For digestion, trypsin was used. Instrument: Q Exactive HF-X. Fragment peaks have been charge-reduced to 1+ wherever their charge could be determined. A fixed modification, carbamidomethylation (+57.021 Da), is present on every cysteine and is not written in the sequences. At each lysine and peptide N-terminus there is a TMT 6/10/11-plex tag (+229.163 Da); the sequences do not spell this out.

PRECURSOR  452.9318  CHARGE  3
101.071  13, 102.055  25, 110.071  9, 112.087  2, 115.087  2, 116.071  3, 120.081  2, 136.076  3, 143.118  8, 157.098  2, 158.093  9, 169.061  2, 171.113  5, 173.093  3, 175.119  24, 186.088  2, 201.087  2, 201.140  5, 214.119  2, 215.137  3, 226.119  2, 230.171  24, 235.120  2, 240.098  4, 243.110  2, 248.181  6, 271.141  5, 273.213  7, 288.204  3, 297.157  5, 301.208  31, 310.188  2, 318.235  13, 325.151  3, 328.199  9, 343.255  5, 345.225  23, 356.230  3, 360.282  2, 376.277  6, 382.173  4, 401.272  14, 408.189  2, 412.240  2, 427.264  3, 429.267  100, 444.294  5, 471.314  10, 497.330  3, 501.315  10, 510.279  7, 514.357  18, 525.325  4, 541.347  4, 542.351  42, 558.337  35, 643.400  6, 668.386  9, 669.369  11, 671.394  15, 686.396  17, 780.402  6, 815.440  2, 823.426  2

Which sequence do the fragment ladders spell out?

Precursor record: m/z 452.9318 | charge 3+ | neutral mass 1355.774 Da.

y series read C-terminus first; origin at water plus a proton (19.018):
y1 175.119: +156.101 = R
y2 288.204: +113.085 = L/I
y3 345.225: +57.021 = G
y4 444.294: +99.069 = V
y5 501.315: +57.021 = G
y6 558.337: +57.022 = G
y7 686.396: +128.059 = Q
y8 815.440: +129.044 = E
MH+ minus the last y ion: 541.34 = residues not identified by this step

b ladder (N-terminus first), start = proton (1.007):
b1 301.208: +300.201 = A with the terminal +229.16
b2 429.267: +128.059 = Q
b3 542.351: +113.084 = L/I
b4 671.394: +129.043 = E

The match is the peptide AQLEQGGVGIR. Its calculated mass is 1355.772 Da. The mass differences alone cannot distinguish L from I.

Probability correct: 99%
Identified fragments: 101.071 = imm(Q), 102.055 = imm(E), 112.087 = imm(R-NH3), 143.118 = internal-GI-CO, 157.098 = internal-GV, 158.093 = y1-NH3, 171.113 = internal-GI, 175.119 = y1, 186.088 = internal-QG, 214.119 = internal-GGV, 230.171 = tag ion, 243.110 = internal-QGG, 271.141 = internal-GGVG, 273.213 = a1, 288.204 = y2, 301.208 = b1, 328.199 = y3-NH3, 345.225 = y3, 401.272 = a2, 412.240 = b2-NH3, 427.264 = y4-NH3, 429.267 = b2, 444.294 = y4, 501.315 = y5, 514.357 = a3, 525.325 = b3-NH3, 542.351 = b3, 558.337 = y6, 643.400 = a4, 669.369 = y7-NH3, 671.394 = b4, 686.396 = y7, 815.440 = y8